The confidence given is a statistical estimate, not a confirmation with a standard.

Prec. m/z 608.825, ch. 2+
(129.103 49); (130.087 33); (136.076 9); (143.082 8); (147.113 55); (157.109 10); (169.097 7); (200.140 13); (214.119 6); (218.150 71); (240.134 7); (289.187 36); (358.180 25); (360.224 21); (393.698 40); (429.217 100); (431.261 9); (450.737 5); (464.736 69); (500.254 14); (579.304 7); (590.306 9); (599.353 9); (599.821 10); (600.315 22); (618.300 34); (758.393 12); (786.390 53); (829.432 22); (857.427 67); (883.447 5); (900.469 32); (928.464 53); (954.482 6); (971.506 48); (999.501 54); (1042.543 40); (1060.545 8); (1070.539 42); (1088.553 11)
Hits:
- RPGGSYPAAAAAK (confidence 99%)
PTMs: none; Elemental formula: C53H85N17O16; Monoisotopic mass: 1215.6360 Da; Matched intensity: 96%; Bond coverage: 8 of 12; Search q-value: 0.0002
Fragment ions: {"129.103": "y1-H2O", "130.087": "y1-NH3", "136.076": "imm Y", "143.082": "internal AA", "147.113": "y1", "169.097": "internal PA", "200.140": "y2-H2O", "214.119": "internal AAA", "218.150": "y2", "240.134": "internal PAA", "289.187": "y3", "358.180": "b7++", "360.224": "y4", "393.698": "b8++", "429.217": "b9++", "431.261": "y5", "464.736": "b10++", "500.254": "b11++", "590.306": "a6", "599.353": "y7", "599.821": "precursor-H2O++", "600.315": "precursor-NH3++", "618.300": "b6", "758.393": "a8", "786.390": "b8", "829.432": "a9", "857.427": "b9", "900.469": "a10", "928.464": "b10", "971.506": "a11", "999.501": "b11", "1042.543": "a12", "1060.545": "y12", "1070.539": "b12"}

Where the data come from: Source species: Homo sapiens. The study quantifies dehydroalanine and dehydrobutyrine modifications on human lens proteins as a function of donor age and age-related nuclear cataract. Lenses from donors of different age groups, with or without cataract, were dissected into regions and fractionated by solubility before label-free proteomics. Experimental condition: material: lens fiber cells; extract: urea-insoluble fraction. The protein sample was treated with trypsin for digestion. The fragmentation method was HCD, and the measurements were made on Q Exactive.